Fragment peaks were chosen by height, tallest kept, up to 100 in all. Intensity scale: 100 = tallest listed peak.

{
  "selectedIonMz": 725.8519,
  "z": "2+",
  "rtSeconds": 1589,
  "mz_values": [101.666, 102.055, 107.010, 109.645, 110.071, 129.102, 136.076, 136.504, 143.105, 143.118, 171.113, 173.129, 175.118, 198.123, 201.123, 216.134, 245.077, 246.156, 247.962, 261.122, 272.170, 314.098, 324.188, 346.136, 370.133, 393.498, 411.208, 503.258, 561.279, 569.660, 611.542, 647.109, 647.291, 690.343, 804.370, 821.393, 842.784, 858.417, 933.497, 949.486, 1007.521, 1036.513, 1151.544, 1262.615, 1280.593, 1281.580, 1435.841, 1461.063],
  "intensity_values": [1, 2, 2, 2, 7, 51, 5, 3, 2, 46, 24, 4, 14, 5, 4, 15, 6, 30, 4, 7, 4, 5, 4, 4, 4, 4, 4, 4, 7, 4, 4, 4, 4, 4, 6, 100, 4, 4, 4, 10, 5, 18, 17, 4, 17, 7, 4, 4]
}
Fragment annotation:
- y1 +R, 175.118
- y2 +A, 246.156
- y4 +WE, 561.279
- y6 +PY, 821.393
- y6++, 411.208
- y7 +K, 949.486
- y8 +S, 1036.513
- y9 +D, 1151.544
- y10 +E, 1280.593
- y11++ +V, 690.343
- b2 +AV, 171.113
- y6-NH3, 804.370
- a2, 143.118
- internal-SK-H2O, 198.123
- internal-SK, 216.134
- internal-ED, 245.077
- internal-PY, 261.122
- immonium E, 102.055
- immonium Y, 136.076
Putative peptide: AVEDSKPYWEAR (99%)
Modifications: none; Precursor mass error: +0.3 ppm; Share of listed intensity explained: 68%; Bonds covered: 9 of 11; Observed mass: 1449.689 Da; Residues the ladder does not order: P7-Y8, W9-E10

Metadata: Sample conditions: run type: standard. Fragmentation technique: HCD. Sample: chemically synthesised peptides.